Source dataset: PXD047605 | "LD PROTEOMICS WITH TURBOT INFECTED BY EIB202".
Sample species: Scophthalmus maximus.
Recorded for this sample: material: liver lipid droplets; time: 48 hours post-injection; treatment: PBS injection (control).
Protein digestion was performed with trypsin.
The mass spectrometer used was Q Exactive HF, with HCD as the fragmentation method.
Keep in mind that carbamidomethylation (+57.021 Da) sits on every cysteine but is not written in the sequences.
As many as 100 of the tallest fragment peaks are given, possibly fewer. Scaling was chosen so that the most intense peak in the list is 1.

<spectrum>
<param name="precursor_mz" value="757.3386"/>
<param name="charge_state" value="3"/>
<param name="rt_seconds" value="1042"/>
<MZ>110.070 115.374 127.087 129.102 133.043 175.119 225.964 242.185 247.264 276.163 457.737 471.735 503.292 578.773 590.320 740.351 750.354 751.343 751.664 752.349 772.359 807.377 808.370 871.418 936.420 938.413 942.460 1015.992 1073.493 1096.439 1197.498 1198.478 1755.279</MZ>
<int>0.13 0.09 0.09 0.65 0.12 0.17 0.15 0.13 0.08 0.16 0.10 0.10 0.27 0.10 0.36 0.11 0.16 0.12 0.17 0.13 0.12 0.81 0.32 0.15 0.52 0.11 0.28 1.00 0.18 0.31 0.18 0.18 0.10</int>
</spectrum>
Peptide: TKHEFEVAMTCEGCSGAVTR - very high
Chemical formula: C92H148N28O33S3 | Calculated mass: 2268.9926 Da | Mass error: +0.6 ppm | Explained intensity: 57% | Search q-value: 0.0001 | Source protein: Copper transport protein ATOX1 (atox1, Q27HW9) | Residues: 2-21 | Order taken from the database: T1-E6, G16-V18
Matched peaks:
* 110.070 = imm(H)
* 133.043 = imm(C(cam))
* 175.119 = y1
* 276.163 = y2
* 471.735 = b8²⁺
* 503.292 = y5
* 578.773 = b10-H2O²⁺
* 590.320 = y6
* 750.354 = y7
* 751.343 = precursor-H2O³⁺
* 751.664 = precursor-NH3³⁺
* 772.359 = b6
* 807.377 = y8
* 871.418 = b7
* 936.420 = y9
* 942.460 = b8
* 1073.493 = b9
* 1096.439 = y10
* 1197.498 = y11